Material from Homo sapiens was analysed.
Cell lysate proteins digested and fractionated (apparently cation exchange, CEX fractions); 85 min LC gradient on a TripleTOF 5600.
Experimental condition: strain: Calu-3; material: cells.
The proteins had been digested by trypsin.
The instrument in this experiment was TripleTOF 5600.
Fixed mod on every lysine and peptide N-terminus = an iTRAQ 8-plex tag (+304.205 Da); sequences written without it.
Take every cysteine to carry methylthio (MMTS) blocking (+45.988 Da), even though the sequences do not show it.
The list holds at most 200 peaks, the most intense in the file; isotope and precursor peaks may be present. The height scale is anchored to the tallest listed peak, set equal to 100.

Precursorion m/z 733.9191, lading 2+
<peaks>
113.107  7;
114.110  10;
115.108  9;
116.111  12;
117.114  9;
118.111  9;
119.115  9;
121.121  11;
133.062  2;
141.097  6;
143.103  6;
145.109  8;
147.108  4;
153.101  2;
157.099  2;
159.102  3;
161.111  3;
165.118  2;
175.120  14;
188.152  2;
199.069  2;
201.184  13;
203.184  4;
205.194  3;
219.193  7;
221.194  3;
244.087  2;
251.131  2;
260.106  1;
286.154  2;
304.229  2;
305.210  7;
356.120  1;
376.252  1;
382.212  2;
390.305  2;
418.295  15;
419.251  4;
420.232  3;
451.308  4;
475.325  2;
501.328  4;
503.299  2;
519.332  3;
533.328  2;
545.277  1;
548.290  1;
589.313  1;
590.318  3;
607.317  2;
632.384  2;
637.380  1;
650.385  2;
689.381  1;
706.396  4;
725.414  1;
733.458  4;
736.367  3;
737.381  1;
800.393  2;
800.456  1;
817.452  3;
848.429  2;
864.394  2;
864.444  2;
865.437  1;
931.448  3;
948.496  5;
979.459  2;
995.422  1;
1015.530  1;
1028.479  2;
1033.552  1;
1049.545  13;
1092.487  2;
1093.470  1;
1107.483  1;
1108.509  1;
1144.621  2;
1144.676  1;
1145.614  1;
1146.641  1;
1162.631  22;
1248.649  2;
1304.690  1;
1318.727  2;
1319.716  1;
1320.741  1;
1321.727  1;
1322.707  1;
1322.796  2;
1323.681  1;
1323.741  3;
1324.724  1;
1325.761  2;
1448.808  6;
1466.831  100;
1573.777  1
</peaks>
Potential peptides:
1. LTMQVSSLQR, probability 99%
Monoisotopic mass: 1465.8230 Da; Precursor error: +0.5 ppm; Share of listed intensity explained: 57%; Bonds covered: 7 of 9; Protein: Protein DEK (DEK, P35659); Protein's organism: Homo sapiens; Measured neutral mass: 1465.824 Da
Annotation:
- 113.107: reporter
- 114.110: reporter
- 115.108: reporter
- 116.111: reporter
- 117.114: reporter
- 118.111: reporter
- 119.115: reporter
- 121.121: reporter
- 175.120: y1+
- 286.154: y2-NH3+
- 305.210: cleaved tag
- 390.305: a1+
- 418.295: b1+
- 501.328: b2-H2O+
- 503.299: y4+
- 590.318: y5+
- 632.384: b3-H2O+
- 650.385: b3+
- 689.381: y6+
- 725.414: precursor-NH3++
- 817.452: y7+
- 948.496: y8+
- 1033.552: b7-H2O+
- 1049.545: y9+
- 1146.641: b8-H2O+
- 1466.831: precursor+